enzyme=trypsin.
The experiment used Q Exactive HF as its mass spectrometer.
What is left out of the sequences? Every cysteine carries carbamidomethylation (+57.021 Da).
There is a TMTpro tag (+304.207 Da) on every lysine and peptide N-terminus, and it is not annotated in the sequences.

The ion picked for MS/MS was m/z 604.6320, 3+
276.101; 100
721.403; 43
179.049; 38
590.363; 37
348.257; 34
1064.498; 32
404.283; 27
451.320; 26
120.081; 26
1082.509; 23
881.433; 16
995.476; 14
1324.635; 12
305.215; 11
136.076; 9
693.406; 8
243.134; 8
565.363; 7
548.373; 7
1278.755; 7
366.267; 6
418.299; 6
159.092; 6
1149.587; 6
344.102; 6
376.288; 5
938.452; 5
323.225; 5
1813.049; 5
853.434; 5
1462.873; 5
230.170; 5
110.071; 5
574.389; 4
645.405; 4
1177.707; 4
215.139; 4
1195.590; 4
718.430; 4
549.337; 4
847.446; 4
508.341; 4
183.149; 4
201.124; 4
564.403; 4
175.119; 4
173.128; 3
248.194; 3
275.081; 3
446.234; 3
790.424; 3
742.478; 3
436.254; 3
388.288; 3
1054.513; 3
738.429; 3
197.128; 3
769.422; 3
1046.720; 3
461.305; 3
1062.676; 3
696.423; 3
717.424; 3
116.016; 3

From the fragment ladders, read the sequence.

The 3+ precursor at m/z 604.6320 corresponds to a neutral mass of 1810.874 Da.

For the b series, read from the N-terminus and start from a proton (1.007):
b1 404.283: +403.276 = V with the terminal +304.21
b2 590.363: +186.080 = W
b3 721.403: +131.040 = M
b4 881.433: +160.030 = C(+57.02)
b5 938.452: +57.019 = G
b6 995.476: +57.024 = G
b7 1082.509: +87.033 = S
b8 1195.590: +113.081 = L/I
b9 1324.635: +129.045 = E
Step from the final b ion to the whole peptide (MH+ - H2O): 469.24 = a stretch of undetermined residues

These singly charged ions give only part of the sequence: VWMCGGSLE<469.24>. Mass does not tell L from I, so L stands for either.

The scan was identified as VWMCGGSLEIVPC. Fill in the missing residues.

469.24: IVPC(+57.02), 469.236 by calculation
Whole peptide: calculated 1810.874 Da, measured 1810.874.

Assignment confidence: 99%
Assigned peaks:
179.049	y1
276.101	y2
404.283	b1
590.363	b2
721.403	b3
881.433	b4
938.452	b5
995.476	b6
1082.509	b7
1195.590	b8
1324.635	b9
1064.498	b7-H2O
376.288	a1
693.406	a3
853.434	a4
1054.513	a7
173.128	int(SL-CO)
197.128	int(VP)
201.124	int(SL)
215.139	int(LE-CO)
243.134	int(LE)
275.081	int(CGG)
159.092	imm. W
305.215	intact tag